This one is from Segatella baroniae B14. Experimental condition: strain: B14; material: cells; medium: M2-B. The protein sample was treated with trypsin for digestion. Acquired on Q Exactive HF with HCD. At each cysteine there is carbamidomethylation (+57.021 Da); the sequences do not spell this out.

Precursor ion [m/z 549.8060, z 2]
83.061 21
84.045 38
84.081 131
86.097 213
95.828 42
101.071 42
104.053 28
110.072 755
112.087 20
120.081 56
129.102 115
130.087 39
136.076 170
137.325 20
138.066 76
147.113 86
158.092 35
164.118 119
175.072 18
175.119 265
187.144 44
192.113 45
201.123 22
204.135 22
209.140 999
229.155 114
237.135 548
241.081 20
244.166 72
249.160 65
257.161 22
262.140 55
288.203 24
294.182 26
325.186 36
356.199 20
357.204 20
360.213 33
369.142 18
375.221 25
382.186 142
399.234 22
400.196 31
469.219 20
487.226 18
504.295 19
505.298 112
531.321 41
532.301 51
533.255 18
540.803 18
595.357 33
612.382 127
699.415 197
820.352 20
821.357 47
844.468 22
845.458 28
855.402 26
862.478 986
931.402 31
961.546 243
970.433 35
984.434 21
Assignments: y1 +R = 175.119; y2 +I = 288.203; y5 +PVQ = 612.382; y6 +S = 699.415; y7 +Y = 862.478; y8 +V = 961.546; b2 +HV = 237.135; b3 +Y = 400.196; b4 +S = 487.226; y1-NH3 = 158.092; y3-NH3 = 399.234; y5-NH3 = 595.357; y7-H2O = 844.468; y7-NH3 = 845.458; b3-H2O = 382.186; b4-H2O = 469.219; a2 = 209.140; precursor-H2O^2 = 540.803; int(PVQ) = 325.186; immonium Q-NH3 = 84.045; immonium L/I = 86.097; immonium Q = 101.071; immonium H = 110.072; immonium R-NH3 = 112.087; immonium Y = 136.076
Sequence: HVYSPVQIR (almost certain)
PTMs: none; Explained intensity: 74%; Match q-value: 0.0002; Neutral mass: 1097.597 Da